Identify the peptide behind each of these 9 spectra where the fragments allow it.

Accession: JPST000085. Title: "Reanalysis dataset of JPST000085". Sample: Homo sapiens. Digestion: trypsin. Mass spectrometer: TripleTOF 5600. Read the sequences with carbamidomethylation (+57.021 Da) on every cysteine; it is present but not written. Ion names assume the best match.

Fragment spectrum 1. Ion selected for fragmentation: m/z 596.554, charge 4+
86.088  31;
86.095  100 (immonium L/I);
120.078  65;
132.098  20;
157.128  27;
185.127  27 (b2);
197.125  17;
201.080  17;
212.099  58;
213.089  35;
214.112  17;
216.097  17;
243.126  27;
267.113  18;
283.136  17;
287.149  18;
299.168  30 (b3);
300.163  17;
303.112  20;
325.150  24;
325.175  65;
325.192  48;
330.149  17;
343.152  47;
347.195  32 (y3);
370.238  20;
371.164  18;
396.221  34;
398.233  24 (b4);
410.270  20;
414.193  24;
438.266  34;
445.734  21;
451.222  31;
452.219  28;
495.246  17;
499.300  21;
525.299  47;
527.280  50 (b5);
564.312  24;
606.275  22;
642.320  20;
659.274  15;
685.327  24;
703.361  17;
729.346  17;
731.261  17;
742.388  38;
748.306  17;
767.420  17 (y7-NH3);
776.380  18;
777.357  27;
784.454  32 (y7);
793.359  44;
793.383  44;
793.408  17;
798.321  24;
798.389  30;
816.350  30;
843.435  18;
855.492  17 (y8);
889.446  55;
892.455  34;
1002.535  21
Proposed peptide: ALNVEPDGTGLTCSLAPNIISQL
Chance of being right: 90%
Molecular formula: C102H171N27O36S | Intensity explained: 18% | Protein: Peroxiredoxin-5, mitochondrial (PRDX5, P30044)

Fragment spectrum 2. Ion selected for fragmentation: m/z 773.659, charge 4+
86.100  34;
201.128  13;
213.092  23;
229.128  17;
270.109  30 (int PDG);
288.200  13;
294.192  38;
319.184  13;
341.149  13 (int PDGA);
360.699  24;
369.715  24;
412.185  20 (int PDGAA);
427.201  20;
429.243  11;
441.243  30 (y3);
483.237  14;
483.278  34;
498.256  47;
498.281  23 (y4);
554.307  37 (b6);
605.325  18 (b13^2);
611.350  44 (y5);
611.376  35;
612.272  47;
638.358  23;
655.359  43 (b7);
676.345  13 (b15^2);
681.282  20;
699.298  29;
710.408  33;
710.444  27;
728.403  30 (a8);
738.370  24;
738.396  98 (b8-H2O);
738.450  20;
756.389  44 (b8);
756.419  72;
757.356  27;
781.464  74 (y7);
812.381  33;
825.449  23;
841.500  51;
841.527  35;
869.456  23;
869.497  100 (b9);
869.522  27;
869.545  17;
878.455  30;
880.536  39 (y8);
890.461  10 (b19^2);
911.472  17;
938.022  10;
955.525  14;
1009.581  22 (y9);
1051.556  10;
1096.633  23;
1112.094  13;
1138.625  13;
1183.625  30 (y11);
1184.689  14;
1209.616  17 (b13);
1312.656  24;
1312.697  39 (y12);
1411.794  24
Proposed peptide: RTGPAATTLPDGAAAESLVESSEVAVIGFFK
Chance of being right: 90%
Molecular formula: C137H219N35O46 | Intensity explained: 42% | Protein: Protein disulfide-isomerase (P4HB, P07237)

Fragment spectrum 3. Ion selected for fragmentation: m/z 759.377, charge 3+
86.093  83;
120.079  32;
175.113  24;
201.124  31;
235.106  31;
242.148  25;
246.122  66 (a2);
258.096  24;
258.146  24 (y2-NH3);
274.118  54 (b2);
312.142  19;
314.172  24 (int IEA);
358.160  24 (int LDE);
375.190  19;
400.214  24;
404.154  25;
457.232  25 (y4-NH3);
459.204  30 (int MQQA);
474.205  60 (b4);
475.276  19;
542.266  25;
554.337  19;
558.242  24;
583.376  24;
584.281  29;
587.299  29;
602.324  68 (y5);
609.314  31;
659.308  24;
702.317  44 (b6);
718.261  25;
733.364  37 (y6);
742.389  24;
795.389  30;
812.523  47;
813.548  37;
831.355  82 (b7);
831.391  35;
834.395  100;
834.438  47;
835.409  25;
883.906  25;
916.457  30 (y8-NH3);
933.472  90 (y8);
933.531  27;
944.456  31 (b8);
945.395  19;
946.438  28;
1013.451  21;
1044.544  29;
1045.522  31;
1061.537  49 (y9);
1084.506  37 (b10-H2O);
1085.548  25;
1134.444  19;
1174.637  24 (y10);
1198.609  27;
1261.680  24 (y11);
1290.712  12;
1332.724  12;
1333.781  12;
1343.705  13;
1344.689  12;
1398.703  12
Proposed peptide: CIEALDELASLQVTMQQAQK
Chance of being right: 99%
Molecular formula: C95H162N26O34S2 | Intensity explained: 40% | Protein: PC4 and SFRS1-interacting protein (PSIP1, O75475)

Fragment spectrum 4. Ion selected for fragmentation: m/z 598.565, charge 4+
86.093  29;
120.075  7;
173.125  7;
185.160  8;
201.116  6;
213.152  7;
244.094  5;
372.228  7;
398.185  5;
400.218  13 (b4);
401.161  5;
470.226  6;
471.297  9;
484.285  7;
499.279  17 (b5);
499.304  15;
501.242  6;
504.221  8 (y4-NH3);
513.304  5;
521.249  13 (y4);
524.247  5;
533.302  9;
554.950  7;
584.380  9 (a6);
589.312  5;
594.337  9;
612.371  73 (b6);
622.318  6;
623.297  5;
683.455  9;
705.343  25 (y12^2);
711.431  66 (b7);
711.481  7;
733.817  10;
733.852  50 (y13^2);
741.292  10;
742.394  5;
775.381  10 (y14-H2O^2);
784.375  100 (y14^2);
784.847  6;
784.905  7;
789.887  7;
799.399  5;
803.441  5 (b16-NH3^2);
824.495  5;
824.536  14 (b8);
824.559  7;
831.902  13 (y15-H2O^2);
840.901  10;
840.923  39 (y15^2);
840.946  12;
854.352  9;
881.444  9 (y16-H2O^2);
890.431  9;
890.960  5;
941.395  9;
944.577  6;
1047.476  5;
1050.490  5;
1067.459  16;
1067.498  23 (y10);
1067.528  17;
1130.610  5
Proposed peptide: KGDVVIVLTGWRPGSGFTNTMR
Chance of being right: 90%
Molecular formula: C106H171N31O30S | Intensity explained: 57% | Protein: Pyruvate kinase PKM (PKM, P14618)

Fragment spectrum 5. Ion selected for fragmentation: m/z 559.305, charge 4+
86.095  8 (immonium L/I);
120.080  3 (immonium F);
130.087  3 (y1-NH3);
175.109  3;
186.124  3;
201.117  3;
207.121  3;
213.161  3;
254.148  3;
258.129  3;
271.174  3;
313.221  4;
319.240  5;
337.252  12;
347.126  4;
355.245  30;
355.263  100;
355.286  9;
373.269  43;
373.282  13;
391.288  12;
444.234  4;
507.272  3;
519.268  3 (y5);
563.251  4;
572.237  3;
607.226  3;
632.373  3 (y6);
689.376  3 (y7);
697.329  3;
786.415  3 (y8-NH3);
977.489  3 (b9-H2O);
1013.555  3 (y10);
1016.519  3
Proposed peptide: AKFDGIFESLLPINGLLSGDK
Chance of being right: 60%

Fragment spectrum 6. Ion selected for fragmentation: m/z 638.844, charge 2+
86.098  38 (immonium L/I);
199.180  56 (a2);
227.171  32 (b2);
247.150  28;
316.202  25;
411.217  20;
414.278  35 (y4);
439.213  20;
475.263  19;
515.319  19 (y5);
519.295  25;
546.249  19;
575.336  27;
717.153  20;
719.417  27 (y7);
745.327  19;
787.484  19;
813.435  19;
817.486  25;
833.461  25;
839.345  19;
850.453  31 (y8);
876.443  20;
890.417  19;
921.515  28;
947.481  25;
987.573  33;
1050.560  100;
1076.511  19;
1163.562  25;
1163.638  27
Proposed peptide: IIEAMGFTGPLK
Chance of being right: 90%
Molecular formula: C59H97N13O16S | Intensity explained: 28% | Protein: Ubiquinol-cytochrome c reductase complex assembly factor 1 (UQCC1, Q9NVA1)

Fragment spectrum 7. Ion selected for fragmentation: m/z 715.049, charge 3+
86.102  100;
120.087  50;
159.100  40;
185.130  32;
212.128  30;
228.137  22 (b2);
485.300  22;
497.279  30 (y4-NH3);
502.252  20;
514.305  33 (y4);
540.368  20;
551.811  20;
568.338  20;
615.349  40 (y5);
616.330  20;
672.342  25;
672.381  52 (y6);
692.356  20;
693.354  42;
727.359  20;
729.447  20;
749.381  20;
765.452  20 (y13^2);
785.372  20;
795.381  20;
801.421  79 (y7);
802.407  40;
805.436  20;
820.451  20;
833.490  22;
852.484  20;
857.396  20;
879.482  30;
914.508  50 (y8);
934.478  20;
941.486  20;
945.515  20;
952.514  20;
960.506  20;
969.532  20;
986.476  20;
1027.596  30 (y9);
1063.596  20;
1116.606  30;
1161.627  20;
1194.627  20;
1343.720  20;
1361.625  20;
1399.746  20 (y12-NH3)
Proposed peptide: LNSNNALIEFLLEGTPEIR
Chance of being right: 90%
Molecular formula: C95H155N25O31 | Intensity explained: 27% | Protein: Conserved oligomeric Golgi complex subunit 3 (COG3, Q96JB2)

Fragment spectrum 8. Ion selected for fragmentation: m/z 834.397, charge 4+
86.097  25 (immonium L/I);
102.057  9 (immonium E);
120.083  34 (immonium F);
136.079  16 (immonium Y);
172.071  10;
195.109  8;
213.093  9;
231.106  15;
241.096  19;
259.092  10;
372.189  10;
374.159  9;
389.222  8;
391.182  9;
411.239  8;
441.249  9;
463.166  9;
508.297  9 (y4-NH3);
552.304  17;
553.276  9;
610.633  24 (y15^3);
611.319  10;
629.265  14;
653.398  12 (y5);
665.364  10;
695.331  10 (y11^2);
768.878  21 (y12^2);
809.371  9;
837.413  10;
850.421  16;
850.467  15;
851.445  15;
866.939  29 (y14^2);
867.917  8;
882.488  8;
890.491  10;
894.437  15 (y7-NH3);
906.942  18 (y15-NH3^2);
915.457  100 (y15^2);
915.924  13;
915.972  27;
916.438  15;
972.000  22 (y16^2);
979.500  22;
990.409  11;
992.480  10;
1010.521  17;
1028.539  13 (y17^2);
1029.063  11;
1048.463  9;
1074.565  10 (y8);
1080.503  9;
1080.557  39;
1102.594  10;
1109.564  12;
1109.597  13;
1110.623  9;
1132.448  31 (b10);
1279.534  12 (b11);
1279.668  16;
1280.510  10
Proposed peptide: AAEELDMENEFLLPPVFGEEYEEQPRPR
Chance of being right: 60%

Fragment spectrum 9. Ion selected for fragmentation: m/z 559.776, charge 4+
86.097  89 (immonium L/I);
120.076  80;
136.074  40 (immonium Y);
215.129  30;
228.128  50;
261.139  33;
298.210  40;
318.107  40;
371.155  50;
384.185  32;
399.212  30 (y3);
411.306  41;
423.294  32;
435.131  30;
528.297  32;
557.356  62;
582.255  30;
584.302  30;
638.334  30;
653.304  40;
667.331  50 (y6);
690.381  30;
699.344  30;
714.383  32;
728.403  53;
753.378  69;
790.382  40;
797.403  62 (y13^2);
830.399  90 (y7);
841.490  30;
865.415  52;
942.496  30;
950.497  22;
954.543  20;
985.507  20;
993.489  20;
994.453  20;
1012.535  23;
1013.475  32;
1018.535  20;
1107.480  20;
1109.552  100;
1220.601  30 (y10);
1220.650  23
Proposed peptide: VLDAMLPYLINYYGNPHSR
Chance of being right: 90%
Molecular formula: C103H154N26O28S | Intensity explained: 22% | Protein: Cysteine desulfurase (NFS1, Q9Y697)